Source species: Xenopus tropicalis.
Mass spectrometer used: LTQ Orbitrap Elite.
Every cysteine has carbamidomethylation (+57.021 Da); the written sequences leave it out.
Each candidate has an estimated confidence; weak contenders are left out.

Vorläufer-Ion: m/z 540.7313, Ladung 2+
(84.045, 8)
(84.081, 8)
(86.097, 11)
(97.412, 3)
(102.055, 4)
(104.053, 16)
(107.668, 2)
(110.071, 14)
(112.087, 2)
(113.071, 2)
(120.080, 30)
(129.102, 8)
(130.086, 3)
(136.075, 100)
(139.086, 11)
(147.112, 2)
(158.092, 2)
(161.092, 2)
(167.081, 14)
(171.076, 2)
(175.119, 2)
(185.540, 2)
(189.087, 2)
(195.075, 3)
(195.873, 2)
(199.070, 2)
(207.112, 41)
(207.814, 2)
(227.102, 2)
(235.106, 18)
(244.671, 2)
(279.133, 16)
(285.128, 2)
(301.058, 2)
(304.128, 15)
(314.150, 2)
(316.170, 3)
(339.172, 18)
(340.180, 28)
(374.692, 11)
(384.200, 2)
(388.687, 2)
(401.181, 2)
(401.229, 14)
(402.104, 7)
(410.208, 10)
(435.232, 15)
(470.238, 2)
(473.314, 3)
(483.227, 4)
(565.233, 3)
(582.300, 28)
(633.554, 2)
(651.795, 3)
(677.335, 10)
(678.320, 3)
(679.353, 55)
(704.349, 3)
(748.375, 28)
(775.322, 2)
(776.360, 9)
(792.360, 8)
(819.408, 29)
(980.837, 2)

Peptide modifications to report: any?
Yes. Modification(s): phosphorylation on S3.

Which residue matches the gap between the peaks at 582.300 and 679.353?
Between the peaks lies a gap of 97.053, matching proline (P), for which the residue mass is 97.053.

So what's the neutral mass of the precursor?
(m/z − 1.00728) × 2 = 1079.448 Da.

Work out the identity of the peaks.
* 279.133 = y_2
* 435.232 = y_3
* 582.300 = y_4
* 679.353 = y_5
* 340.180 = y_5++
* 235.106 = b_2
* 402.104 = b_3
* 748.375 = y_6-H3PO4
* 374.692 = y_6-H3PO4++
* 819.408 = y_7-H3PO4
* 410.208 = y_7-H3PO4++
* 304.128 = b_3-H3PO4
* 401.181 = b_4-H3PO4
* 704.349 = b_6-H3PO4
* 207.112 = a_2
* 401.229 = int(PFR)
* 112.087 = Imm-R-NH3
* 120.080 = Imm-F
* 136.075 = Imm-Y

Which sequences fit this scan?
YAS(+79.97)PFRPY (confident)